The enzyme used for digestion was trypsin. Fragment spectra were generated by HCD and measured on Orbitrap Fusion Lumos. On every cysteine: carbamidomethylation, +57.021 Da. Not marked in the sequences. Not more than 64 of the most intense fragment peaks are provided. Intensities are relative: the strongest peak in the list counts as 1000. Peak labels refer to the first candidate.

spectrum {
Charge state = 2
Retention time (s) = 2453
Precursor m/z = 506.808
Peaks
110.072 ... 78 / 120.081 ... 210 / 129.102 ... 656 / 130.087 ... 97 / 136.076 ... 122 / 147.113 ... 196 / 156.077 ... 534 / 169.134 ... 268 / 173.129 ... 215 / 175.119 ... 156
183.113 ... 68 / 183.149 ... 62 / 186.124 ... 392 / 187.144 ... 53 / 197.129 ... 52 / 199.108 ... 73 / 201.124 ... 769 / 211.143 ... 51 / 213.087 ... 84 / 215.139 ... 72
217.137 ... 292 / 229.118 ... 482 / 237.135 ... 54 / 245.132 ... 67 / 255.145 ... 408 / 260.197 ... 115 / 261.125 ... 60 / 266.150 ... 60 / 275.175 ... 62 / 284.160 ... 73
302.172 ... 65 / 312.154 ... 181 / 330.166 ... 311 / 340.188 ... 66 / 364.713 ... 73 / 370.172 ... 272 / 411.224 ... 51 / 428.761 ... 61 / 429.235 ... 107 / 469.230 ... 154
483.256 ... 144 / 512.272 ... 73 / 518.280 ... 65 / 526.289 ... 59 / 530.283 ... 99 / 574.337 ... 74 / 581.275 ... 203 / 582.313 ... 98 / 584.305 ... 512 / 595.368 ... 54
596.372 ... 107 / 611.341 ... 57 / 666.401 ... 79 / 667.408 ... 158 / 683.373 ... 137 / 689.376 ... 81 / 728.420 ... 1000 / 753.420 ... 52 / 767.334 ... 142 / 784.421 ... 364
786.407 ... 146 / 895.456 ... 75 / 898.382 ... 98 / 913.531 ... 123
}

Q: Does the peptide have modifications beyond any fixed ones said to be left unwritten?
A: No modification to report.

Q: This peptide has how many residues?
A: A total of 9 residues.

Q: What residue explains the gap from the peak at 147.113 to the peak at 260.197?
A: The peaks are 113.084 apart, matching leucine or isoleucine (L/I) with residue mass 113.084.

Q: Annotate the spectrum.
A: 129.102 -> a2 | 130.087 -> y1-NH3 | 147.113 -> y1 | 183.113 -> b4-NH3^2+ | 260.197 -> y2 | 340.188 -> int. PLE | 364.713 -> y6^2+ | 428.761 -> y7^2+ | 469.230 -> int. PLEE | 518.280 -> y4 | 582.313 -> int. PLEEL | 728.420 -> y6 | 753.420 -> b7 | 913.531 -> y8

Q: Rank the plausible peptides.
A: VGKPLEELK
Chance of being right: 0.99
Runners-up: none